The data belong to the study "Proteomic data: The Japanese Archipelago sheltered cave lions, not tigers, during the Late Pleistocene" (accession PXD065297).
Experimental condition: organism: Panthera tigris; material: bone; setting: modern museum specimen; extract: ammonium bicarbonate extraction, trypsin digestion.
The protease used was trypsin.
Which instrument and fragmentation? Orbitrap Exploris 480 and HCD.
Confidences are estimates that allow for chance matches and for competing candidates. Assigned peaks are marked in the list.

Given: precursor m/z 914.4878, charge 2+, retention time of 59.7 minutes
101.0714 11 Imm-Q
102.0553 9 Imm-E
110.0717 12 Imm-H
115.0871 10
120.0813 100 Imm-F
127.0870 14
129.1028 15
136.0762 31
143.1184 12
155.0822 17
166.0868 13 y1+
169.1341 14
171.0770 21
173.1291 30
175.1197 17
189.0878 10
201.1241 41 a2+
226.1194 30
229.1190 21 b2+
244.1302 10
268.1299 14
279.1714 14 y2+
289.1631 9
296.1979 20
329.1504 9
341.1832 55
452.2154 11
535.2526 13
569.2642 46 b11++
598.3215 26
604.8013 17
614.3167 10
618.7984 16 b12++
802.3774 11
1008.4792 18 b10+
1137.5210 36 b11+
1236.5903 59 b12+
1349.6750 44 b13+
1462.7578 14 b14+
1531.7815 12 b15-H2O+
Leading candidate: VETDLAGHGQEVLISLF (secure)
Explained intensity: 52%
Bonds covered: 8 of 16
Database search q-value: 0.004
Observed mass: 1826.961 Da
Residues the ladder does not order: V1-E2, T3-Q10